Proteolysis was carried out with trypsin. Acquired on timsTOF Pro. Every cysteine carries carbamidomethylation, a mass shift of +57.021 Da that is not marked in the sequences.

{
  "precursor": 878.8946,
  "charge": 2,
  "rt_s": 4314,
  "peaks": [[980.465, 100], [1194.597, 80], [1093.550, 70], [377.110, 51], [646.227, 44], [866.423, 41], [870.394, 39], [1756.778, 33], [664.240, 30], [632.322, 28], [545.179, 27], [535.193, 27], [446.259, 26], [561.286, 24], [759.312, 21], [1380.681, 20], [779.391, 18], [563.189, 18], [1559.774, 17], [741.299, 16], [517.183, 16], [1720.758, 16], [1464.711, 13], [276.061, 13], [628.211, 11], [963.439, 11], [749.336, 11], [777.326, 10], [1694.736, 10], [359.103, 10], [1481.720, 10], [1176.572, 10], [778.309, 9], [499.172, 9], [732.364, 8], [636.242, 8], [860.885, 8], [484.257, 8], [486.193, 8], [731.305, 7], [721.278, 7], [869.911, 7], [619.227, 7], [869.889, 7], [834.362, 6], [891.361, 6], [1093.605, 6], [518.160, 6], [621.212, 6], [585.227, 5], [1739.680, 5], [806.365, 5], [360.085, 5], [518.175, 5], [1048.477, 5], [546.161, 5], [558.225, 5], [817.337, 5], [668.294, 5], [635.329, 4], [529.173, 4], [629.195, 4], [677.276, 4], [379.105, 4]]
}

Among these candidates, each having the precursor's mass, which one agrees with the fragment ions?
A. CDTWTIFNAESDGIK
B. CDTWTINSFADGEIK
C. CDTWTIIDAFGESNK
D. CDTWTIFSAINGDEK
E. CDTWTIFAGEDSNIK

Option B. Looking at matched b and y ions, we get 10 for A, 16 for B, 10 for C, 10 for D and 10 for E.

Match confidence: 99%
Peak labels:
* 276.061 = b2
* 359.103 = b3-H2O
* 377.110 = b3
* 446.259 = y4
* 535.193 = a4
* 545.179 = b4-H2O
* 561.286 = y5
* 563.189 = b4
* 632.322 = y6
* 636.242 = a5
* 646.227 = b5-H2O
* 664.240 = b5
* 732.364 = y13-H2O(2+)
* 759.312 = b6-H2O
* 777.326 = b6
* 779.391 = y7
* 866.423 = y8
* 869.889 = parent-H2O(2+)
* 891.361 = b7
* 963.439 = y9-NH3
* 980.465 = y9
* 1093.550 = y10
* 1194.597 = y11
* 1380.681 = y12
* 1481.720 = y13
* 1756.778 = parent